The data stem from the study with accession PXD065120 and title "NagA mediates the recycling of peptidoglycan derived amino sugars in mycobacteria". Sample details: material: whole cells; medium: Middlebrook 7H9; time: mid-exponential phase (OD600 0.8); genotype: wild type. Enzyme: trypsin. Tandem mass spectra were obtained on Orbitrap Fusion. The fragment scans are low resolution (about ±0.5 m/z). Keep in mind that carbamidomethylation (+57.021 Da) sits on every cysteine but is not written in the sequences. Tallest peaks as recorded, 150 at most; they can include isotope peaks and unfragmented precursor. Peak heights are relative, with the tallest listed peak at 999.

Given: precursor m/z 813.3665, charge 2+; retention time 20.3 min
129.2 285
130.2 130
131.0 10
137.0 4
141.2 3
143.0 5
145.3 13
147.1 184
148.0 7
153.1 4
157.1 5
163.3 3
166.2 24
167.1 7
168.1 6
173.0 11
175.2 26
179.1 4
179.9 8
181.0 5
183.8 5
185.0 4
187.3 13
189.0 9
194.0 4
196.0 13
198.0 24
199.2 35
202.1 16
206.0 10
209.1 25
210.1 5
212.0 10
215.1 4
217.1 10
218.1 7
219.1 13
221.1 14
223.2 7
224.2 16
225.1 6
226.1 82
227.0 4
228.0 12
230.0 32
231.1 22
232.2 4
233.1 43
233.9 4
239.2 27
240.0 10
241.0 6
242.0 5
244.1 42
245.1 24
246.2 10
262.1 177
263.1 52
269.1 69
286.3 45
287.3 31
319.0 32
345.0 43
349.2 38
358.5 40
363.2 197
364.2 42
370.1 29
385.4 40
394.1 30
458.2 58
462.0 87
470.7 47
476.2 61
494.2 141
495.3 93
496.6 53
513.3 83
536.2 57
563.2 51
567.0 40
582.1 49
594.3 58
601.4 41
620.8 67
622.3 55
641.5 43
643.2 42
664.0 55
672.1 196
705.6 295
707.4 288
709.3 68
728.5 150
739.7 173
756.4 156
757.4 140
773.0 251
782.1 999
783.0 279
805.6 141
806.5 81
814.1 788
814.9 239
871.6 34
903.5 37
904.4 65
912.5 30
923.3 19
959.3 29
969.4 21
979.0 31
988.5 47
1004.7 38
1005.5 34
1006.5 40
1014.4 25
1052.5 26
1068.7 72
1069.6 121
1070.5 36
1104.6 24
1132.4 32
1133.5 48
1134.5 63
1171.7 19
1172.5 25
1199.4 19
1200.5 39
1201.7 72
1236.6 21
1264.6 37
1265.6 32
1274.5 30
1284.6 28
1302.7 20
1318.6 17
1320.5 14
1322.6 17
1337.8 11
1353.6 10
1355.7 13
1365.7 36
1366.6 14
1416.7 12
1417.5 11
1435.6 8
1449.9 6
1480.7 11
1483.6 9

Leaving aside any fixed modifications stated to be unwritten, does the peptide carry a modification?
Yes, this peptide carries oxidation on M8.

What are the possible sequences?
1) ERVQGADM(+15.99)TQMTDK - 99%

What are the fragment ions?
147.1: y1 +K, 262.1: y2 +D, 363.2: y3 +T, 494.2: y4 +M, 622.3: y5 +Q, 513.3: b4, 756.4: b7 +GAD, 903.5: b8 +M(+15.99), 1132.4: b10 +TQ, 129.2: y1-H2O, 244.1: y2-H2O, 476.2: y4-H2O, 269.1: b2-NH3, 364.2: y3 13C

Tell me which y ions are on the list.
y1, y2, y3, y4 and y5.